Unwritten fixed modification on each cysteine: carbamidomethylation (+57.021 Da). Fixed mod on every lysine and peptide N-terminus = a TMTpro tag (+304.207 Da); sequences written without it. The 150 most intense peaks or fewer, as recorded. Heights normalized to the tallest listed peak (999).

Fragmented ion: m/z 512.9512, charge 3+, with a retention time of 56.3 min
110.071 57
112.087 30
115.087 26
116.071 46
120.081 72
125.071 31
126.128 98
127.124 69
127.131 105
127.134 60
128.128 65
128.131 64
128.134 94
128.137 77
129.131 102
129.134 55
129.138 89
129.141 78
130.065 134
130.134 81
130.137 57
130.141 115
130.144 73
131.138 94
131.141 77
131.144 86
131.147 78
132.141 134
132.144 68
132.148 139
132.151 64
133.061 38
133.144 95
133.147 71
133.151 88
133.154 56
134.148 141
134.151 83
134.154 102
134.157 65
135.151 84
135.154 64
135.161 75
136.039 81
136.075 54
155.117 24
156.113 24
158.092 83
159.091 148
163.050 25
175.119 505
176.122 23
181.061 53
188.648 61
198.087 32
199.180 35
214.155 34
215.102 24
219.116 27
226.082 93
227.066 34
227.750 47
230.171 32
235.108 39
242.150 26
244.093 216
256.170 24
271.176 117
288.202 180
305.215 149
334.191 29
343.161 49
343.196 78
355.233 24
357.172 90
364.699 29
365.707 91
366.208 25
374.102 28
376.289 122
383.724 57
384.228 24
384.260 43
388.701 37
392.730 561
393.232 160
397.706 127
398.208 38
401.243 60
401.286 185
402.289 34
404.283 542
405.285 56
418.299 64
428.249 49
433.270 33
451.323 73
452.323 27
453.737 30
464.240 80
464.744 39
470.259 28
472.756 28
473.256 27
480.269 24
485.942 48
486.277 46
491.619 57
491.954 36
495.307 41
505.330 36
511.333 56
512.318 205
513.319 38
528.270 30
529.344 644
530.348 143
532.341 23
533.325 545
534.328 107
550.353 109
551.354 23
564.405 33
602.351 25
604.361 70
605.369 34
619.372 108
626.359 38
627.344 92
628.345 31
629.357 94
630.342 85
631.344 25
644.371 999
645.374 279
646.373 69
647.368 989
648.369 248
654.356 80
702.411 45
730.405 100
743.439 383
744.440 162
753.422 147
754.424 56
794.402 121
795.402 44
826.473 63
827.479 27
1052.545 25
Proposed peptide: VENM(+15.99)VDQLLR
Chance of being right: 99%
Formula: C59[13C]7H114N16[15N]2O21S
Theoretical neutral mass: 1535.8302 Da
Mass error: +1.0 ppm
Intensity explained: 73%
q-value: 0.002
Observed mass: 1535.832 Da
Residues whose order the peaks leave open: none
Peak identities: 112.087 -> immonium R-NH3; 126.128 -> reporter; 127.124 -> reporter; 127.131 -> reporter; 127.134 -> reporter; 128.128 -> reporter; 128.131 -> reporter; 128.134 -> reporter; 128.137 -> reporter; 129.131 -> reporter; 129.134 -> reporter; 129.138 -> reporter; 129.141 -> reporter; 130.134 -> reporter; 130.137 -> reporter; 130.141 -> reporter; 130.144 -> reporter; 131.138 -> reporter; 131.141 -> reporter; 131.144 -> reporter; 131.147 -> reporter; 132.141 -> reporter; 132.144 -> reporter; 132.148 -> reporter; 132.151 -> reporter; 133.144 -> reporter; 133.147 -> reporter; 133.151 -> reporter; 133.154 -> reporter; 134.148 -> reporter; 134.151 -> reporter; 134.154 -> reporter; 134.157 -> reporter; 135.151 -> reporter; 135.154 -> reporter; 135.161 -> reporter; 158.092 -> y1-NH3; 175.119 -> y1; 176.122 -> y1 isotope; 214.155 -> internal-QL-CO; 215.102 -> internal-VD; 226.082 -> internal-EN-H2O; 242.150 -> internal-QL; 244.093 -> internal-EN; 271.176 -> y2-NH3; 288.202 -> y2; 305.215 -> tag ion; 343.161 -> internal-VDQ; 355.233 -> internal-QLL; 376.289 -> a1; 384.260 -> y3-NH3; 401.286 -> y3; 402.289 -> y3 isotope; 404.283 -> b1; 405.285 -> b1 isotope; 470.259 -> internal-DQLL; 491.619 -> parent-CH4SO^3; 491.954 -> parent-CH4SO^3 isotope; 505.330 -> a2; 511.333 -> y4-H2O; 529.344 -> y4; 530.348 -> y4 isotope; 533.325 -> b2; 534.328 -> b2 isotope; 619.372 -> a3; 626.359 -> y5-H2O; 627.344 -> y5-NH3; 628.345 -> y5-NH3 isotope; 629.357 -> b3-H2O; 630.342 -> b3-NH3; 631.344 -> b3-NH3 isotope; 644.371 -> y5; 645.374 -> y5 isotope; 646.373 -> y5 2nd isotope; 647.368 -> b3; 648.369 -> b3 isotope; 730.405 -> b4-CH4SO; 743.439 -> y6; 744.440 -> y6 isotope; 794.402 -> b4; 795.402 -> b4 isotope; 826.473 -> y7-CH4SO; 827.479 -> y7-CH4SO isotope

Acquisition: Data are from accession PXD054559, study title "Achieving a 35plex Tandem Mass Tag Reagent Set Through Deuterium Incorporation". The sample material stems from Homo sapiens. Sample conditions: material: cells. The digesting enzyme was trypsin. Tandem mass spectra were obtained by HCD.